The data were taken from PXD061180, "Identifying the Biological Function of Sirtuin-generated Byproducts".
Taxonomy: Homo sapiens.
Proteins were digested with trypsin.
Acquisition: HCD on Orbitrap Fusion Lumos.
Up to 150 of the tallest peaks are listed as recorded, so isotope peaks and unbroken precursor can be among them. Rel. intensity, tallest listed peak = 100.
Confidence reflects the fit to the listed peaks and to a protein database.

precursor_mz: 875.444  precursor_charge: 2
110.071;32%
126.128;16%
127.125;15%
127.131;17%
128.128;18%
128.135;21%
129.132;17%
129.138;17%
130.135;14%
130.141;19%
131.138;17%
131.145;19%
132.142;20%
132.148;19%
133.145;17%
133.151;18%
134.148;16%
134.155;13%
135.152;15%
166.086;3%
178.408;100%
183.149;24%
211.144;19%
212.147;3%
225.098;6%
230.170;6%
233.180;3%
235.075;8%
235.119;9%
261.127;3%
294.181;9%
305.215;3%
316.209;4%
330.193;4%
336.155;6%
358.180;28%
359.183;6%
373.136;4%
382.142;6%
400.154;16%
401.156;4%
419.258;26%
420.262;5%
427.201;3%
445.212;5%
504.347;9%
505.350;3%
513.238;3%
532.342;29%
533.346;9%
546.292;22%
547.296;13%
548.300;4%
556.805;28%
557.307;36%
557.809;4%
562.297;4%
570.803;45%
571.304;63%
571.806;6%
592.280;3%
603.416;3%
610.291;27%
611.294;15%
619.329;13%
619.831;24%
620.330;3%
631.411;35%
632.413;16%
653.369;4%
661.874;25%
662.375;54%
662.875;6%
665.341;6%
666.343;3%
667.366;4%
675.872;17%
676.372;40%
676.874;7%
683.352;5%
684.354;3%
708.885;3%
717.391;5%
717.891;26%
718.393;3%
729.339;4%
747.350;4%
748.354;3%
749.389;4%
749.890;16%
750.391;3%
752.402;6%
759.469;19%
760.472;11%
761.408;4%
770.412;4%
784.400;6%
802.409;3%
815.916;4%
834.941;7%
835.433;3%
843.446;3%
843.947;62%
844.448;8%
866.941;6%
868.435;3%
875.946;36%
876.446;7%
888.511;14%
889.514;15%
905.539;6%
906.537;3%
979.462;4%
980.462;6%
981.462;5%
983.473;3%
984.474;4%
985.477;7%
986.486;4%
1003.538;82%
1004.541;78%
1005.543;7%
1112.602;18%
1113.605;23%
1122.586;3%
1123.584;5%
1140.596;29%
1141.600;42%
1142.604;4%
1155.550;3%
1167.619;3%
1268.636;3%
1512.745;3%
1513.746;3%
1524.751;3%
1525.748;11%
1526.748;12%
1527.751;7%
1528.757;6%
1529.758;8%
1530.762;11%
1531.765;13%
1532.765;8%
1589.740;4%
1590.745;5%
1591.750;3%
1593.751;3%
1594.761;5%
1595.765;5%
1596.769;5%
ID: (+304.21)-NIVQEDHPIM(+15.99)SF 0.99
Formula: C71[13C]7H121N17[15N]2O24S | Theoretical neutral mass: 1748.8728 Da | Precursor neutral mass: 1748.873 Da | Peptide ends: one end was not made by the enzyme
Labelled peaks:
| m/z | ion |
|---|---|
| 110.071 | Imm-H |
| 126.128 | reporter ion |
| 127.125 | reporter ion |
| 127.131 | reporter ion |
| 128.128 | reporter ion |
| 128.135 | reporter ion |
| 129.132 | reporter ion |
| 129.138 | reporter ion |
| 130.135 | reporter ion |
| 130.141 | reporter ion |
| 131.138 | reporter ion |
| 131.145 | reporter ion |
| 132.142 | reporter ion |
| 132.148 | reporter ion |
| 133.145 | reporter ion |
| 133.151 | reporter ion |
| 134.148 | reporter ion |
| 134.155 | reporter ion |
| 135.152 | reporter ion |
| 166.086 | y_1 |
| 305.215 | cleaved tag |
| 336.155 | y_3-CH4SO |
| 358.180 | int PIM(+15.99) |
| 359.183 | int PIM(+15.99) M+1 |
| 373.136 | int QED |
| 382.142 | y_3-H2O |
| 400.154 | y_3 |
| 401.156 | y_3 M+1 |
| 419.258 | b_1 |
| 420.262 | b_1 M+1 |
| 445.212 | int PIM(+15.99)S |
| 504.347 | a_2 |
| 505.350 | a_2 M+1 |
| 513.238 | y_4 |
| 532.342 | b_2 |
| 533.346 | b_2 M+1 |
| 546.292 | y_5-CH4SO |
| 547.296 | y_5-CH4SO M+1 |
| 548.300 | y_5-CH4SO M+2 |
| 570.803 | b_7(2+) |
| 571.304 | b_7(2+) M+1 |
| 571.806 | b_7(2+) M+2 |
| 592.280 | y_5-H2O |
| 603.416 | a_3 |
| 610.291 | y_5 |
| 611.294 | y_5 M+1 |
| 619.329 | b_8(2+) |
| 631.411 | b_3 |
| 632.413 | b_3 M+1 |
| 675.872 | b_9(2+) |
| 683.352 | y_6-CH4SO |
| 684.354 | y_6-CH4SO M+1 |
| 729.339 | y_6-H2O |
| 747.350 | y_6 |
| 748.354 | y_6 M+1 |
| 749.389 | b_10(2+) |
| 759.469 | b_4 |
| 760.472 | b_4 M+1 |
| 843.446 | precursor-CH4SO(2+) |
| 888.511 | b_5 |
| 889.514 | b_5 M+1 |
| 1003.538 | b_6 |
| 1004.541 | b_6 M+1 |
| 1005.543 | b_6 M+2 |
| 1112.602 | a_7 |
| 1113.605 | a_7 M+1 |
| 1122.586 | b_7-H2O |
| 1140.596 | b_7 |